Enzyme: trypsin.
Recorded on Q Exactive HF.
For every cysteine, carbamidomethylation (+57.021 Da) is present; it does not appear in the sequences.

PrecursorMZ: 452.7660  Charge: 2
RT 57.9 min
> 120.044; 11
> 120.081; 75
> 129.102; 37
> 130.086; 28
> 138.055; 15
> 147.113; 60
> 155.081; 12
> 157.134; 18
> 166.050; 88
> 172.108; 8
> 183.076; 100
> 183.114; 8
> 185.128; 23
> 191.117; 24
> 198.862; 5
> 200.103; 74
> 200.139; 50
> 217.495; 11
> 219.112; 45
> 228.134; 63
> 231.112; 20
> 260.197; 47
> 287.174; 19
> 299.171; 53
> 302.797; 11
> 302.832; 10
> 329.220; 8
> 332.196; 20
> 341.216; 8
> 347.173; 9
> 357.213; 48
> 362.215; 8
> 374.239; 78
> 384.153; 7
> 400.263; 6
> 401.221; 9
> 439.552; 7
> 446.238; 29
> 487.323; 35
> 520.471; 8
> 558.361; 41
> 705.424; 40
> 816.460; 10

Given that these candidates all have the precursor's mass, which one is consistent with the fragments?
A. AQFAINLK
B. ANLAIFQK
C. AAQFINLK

A - AQFAINLK. b and y ions that find a matching peak: 8 for A, 2 for B and 4 for C.

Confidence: 0.99
Labelled peaks: y1 = 147.113, y2 = 260.197, y3 = 374.239, y4 = 487.323, y5 = 558.361, y6 = 705.424, b2 = 200.103, b3 = 347.173, y1-H2O = 129.102, y1-NH3 = 130.086, y3-NH3 = 357.213, y7-NH3 = 816.460, b2-NH3 = 183.076, a2 = 172.108, internal AI-CO = 157.134, internal AI = 185.128, internal FA-CO = 191.117, internal IN-CO = 200.139, internal FA = 219.112, internal IN = 228.134, internal AIN = 299.171, internal FAI = 332.196, internal INL = 341.216, internal FAIN = 446.238, imm. F = 120.081